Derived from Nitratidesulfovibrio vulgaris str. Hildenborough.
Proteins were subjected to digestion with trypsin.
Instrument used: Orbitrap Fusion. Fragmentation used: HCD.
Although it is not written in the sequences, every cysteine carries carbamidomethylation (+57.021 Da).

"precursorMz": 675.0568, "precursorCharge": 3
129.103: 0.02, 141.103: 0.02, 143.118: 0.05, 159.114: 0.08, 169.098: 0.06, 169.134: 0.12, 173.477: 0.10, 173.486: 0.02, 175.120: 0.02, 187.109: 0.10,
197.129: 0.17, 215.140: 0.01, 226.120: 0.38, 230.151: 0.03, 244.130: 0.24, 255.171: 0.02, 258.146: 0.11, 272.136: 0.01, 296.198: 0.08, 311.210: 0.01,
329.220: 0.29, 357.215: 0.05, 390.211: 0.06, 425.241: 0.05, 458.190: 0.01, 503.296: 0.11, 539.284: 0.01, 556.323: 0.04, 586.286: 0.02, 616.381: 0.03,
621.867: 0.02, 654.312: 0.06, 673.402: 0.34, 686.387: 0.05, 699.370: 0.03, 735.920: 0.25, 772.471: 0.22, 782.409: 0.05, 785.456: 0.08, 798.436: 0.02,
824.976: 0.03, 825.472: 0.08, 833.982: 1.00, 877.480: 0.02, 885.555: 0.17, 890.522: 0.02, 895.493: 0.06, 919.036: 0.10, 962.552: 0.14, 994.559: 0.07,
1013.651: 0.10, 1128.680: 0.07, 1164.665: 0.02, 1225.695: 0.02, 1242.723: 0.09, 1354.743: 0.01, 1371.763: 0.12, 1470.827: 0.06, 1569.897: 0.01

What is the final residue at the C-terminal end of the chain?
The residue is arginine (R).

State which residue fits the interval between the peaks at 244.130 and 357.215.
Gap: 113.085 | Match: leucine or isoleucine (L/I) | Residue mass: 113.084

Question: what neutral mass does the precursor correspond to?
The neutral mass is 2022.149 Da, from (m/z − 1.00728) × 3.

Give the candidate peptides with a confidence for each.
VSGLPVVENDKLVGILTNR
How sure: 0.99

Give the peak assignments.
175.120 is y1, 390.211 is y3, 503.296 is y4, 616.381 is y5, 673.402 is y6, 772.471 is y7, 885.555 is y8, 1013.651 is y9, 1128.680 is y10, 1242.723 is y11, 621.867 is y11++, 1371.763 is y12, 686.387 is y12++, 1470.827 is y13, 735.920 is y13++, 1569.897 is y14, 785.456 is y14++, 833.982 is y15++, 890.522 is y16++, 919.036 is y17++, 962.552 is y18++, 187.109 is b2, 244.130 is b3, 357.215 is b4, 895.493 is b9, 272.136 is y2-NH3, 1225.695 is y11-NH3, 1354.743 is y12-NH3, 824.976 is y15-H2O++, 825.472 is y15-NH3++, 169.098 is b2-H2O, 226.120 is b3-H2O, 877.480 is b9-H2O, 159.114 is a2, 329.220 is a4, 169.134 is internal PV-CO, 197.129 is internal PV, 215.140 is internal LT, 258.146 is internal SGL, 296.198 is internal PVV, 425.241 is internal PVVE, 458.190 is internal VEND, 539.284 is internal PVVEN, 654.312 is internal PVVEND